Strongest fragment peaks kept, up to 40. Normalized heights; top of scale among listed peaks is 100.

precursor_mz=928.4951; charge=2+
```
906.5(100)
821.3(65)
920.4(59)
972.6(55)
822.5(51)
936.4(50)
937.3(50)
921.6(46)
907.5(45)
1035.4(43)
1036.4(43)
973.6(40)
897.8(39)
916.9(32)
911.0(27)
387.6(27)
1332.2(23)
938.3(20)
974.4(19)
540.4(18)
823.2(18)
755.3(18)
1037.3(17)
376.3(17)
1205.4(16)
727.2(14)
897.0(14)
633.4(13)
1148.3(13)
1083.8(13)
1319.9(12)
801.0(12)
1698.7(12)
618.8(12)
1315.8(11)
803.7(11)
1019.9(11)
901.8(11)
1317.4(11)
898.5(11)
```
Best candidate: [TMT6plex]-SQSTTSDVPANYK[TMT6plex]
Estimated probability: 99%
Not ruled out: none
Molecular formula: C74[13C]8H132N18[15N]2O28; Calculated monoisotopic mass: 1854.9729 Da; Precursor mass error: +1.5 ppm; Cleavages seen: 2 of 12; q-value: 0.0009; Observed mass: 1854.976 Da
Matched peaks:
| m/z | ion |
|---|---|
| 376.3 | y1 |
| 821.3 | y5 or b6 |
| 920.4 | y6 |
| 936.4 | b7 |
| 1035.4 | y7 or b8 |

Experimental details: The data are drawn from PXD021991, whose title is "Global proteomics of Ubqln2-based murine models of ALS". The study's record names Homo sapiens and Mus musculus. The sample: material: hippocampus; tmt channels: Ubqln2 knockout and wild type littermates mixed; method: TMT10-plex SPS-MS3, Orbitrap Fusion; fraction: 1. The protease here was trypsin. Fragmentation = CID. Low-resolution MS/MS; allow 0.5 m/z on fragment masses.